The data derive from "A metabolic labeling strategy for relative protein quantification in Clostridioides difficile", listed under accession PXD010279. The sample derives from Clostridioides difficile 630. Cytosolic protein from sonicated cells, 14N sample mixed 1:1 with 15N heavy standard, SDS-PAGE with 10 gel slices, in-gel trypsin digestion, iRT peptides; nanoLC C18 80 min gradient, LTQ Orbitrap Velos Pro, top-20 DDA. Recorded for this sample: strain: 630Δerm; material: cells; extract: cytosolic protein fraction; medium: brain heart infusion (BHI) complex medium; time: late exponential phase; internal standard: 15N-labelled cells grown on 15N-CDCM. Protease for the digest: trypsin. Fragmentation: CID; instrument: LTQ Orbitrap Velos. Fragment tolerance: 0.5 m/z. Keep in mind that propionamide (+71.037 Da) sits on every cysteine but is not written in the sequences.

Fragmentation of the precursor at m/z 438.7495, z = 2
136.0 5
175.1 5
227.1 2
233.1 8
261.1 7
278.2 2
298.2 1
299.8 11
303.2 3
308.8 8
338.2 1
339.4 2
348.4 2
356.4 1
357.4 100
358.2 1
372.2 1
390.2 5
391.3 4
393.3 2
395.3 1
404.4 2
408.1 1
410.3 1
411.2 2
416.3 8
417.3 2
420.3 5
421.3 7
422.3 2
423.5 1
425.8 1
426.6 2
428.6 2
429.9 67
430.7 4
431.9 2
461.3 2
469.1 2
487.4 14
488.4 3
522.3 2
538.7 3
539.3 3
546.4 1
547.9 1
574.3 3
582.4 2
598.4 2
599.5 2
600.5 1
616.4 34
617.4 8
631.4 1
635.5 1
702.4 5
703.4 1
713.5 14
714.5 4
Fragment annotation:
* 175.1 = y1 +R
* 303.2 = y2 +K
* 416.3 = y3 +L
* 487.4 = y4 +A
* 616.4 = y5 +E
* 308.8 = y5++
* 713.5 = y6 +P
* 357.4 = y6++
* 261.1 = b2 +YP
* 390.2 = b3 +E
* 461.3 = b4 +A
* 574.3 = b5 +L
* 702.4 = b6 +K
* 598.4 = y5-H2O
* 299.8 = y5-H2O++
* 233.1 = a2
* 429.9 = precursor-H2O++
* 417.3 = y3 isotope
* 488.4 = y4 isotope
* 617.4 = y5 isotope
* 703.4 = b6 isotope
* 714.5 = y6 isotope
Call: YPEALKR
Estimated probability: 99%
Next best: n/a
Modifications: none; Theoretical neutral mass: 875.4865 Da; Error: -2.3 ppm; Bond coverage: 6 of 6; Protein: Aldehyde-alcohol dehydrogenase (adhE1, Q184F6); Neutral mass: 875.484 Da